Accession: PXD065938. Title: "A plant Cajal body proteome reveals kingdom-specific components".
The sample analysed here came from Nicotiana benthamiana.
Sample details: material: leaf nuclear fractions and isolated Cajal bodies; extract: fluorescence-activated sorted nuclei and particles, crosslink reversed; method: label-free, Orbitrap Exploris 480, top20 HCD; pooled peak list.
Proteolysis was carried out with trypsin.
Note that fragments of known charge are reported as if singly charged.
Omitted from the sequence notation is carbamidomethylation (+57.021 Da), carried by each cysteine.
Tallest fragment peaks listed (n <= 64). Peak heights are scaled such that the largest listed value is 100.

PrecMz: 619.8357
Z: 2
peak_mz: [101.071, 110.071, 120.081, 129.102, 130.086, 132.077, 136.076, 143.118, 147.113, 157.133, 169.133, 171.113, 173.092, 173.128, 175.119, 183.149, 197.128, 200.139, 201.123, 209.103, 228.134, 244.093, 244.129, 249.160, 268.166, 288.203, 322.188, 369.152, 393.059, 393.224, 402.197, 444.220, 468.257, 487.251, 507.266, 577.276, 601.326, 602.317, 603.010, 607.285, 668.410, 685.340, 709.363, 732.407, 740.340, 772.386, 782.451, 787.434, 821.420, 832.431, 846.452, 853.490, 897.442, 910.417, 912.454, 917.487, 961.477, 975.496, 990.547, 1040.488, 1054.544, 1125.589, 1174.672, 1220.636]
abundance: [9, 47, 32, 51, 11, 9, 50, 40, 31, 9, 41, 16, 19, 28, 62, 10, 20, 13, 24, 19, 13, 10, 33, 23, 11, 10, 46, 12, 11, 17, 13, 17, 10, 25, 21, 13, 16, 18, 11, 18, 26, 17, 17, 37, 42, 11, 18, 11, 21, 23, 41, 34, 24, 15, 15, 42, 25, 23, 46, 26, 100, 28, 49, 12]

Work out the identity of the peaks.
immonium H = 110.07; a2 = 157.13; y1 = 175.12; y2 = 288.20; b3 = 322.19; b4 = 393.22; b5 = 507.27; y6-CH4SO = 668.41; y6 = 732.41; y7-CH4SO = 782.45; y7 = 846.45; y8-CH4SO = 853.49; y8 = 917.49; y9-CH4SO = 990.55; y9 = 1054.54; y10 = 1125.59

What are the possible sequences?
LAHANPM[Oxidation]TVLR
Match confidence: confident, 99%
Competing matches: none

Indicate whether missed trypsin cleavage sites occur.
Missed sites: 0.

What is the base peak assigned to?
The ion y9 accounts for m/z 1054.544: the last 9 residues (HANPMTVLR), charge 1+.

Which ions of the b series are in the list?
b3, b4 and b5.